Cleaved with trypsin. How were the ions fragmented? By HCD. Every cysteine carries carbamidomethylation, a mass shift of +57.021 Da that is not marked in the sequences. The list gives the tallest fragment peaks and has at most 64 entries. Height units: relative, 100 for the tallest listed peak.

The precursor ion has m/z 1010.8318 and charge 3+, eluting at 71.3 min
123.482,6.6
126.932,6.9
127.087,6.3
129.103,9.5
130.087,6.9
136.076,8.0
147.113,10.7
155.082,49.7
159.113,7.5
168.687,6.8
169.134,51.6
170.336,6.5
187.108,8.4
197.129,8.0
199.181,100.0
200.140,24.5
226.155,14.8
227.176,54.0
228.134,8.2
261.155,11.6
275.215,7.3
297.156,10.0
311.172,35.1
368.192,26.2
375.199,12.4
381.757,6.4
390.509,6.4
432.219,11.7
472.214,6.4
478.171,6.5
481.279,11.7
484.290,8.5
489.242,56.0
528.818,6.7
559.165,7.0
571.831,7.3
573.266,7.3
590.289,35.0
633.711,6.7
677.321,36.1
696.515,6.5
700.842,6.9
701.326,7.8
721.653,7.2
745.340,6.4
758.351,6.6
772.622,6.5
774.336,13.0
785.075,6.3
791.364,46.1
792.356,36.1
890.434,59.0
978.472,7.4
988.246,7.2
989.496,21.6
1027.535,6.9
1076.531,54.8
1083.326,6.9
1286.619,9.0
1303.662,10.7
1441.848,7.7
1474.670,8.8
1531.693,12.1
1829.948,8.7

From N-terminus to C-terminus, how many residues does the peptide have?
It contains 31 residues.

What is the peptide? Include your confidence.
- LLEGEESRLSGDGMGPVNISVVNSTGGNGGK - near certain, 99%

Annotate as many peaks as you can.
internal GP-CO 127.087
y1-H2O+ 129.103
y1-NH3+ 130.087
y1+ 147.113
internal GP 155.082
internal PV-CO 169.134
y2-NH3+ 187.108
internal PV 197.129
a2+ 199.181
internal NI-CO 200.140
b2+ 227.176
internal NI 228.134
y3+ 261.155
internal PVN 311.172
internal GPVN 368.192
y4+ 375.199
y5+ 432.219
y6-NH3+ 472.214
y6+ 489.242
y7-NH3+ 573.266
y7+ 590.289
y8+ 677.321
b7+ 758.351
y9-NH3+ 774.336
y9+ 791.364
y10+ 890.434
y11+ 989.496
b9+ 1027.535
y12+ 1076.531
b12+ 1286.619
y14+ 1303.662
b14+ 1474.670
b15+ 1531.693

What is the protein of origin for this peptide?
Keratin, type II cytoskeletal 7 (Krt7, Q9DCV7), residues 389 to 419.